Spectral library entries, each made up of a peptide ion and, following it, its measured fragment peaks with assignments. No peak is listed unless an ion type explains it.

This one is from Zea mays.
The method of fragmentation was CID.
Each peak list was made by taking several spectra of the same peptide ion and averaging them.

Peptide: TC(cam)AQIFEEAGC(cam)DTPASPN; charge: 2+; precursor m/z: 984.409
230.109 37 y2
317.136 35 y3
461.180 13 b4
485.227 100 y5
557.232 11 b5-NH3
574.258 48 b5
701.298 19 y7
721.323 69 b6
850.356 30 b7
918.349 62 y9
975.391 32 precursor-H2O²⁺
979.395 13 b8
989.396 33 y10
1050.451 34 b9
1118.416 25 y11
1247.472 19 y12
1382.513 17 b12
Est. probability: 99%

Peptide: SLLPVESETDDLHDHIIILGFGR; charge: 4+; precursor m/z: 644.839
201.118 11 b2
326.167 31 internal-PVE
436.223 64 y4
549.305 100 y5
662.385 91 y6
663.398 41 y6 13C
695.887 27 y12²⁺
755.040 86 y20³⁺
775.474 81 y7
861.440 39 y15²⁺
925.962 18 y16²⁺
969.470 69 y17²⁺
1024.998 23 y18-H2O²⁺
1025.608 27 y9
1033.996 60 y18²⁺
1034.495 93 y18²⁺ 13C
Est. probability: 99%

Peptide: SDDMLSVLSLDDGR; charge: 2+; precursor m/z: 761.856
318.088 39 b3
421.137 8 a4
449.127 27 b4
462.188 16 y4
544.200 5 b5-H2O
562.208 20 b5
575.266 18 y5
631.229 10 b6-H2O
649.242 12 b6
662.300 71 y6
730.296 19 b7-H2O
748.303 12 b7
775.382 86 y7
874.452 32 y8
961.483 100 y9
1074.563 24 y10
Est. probability: 99%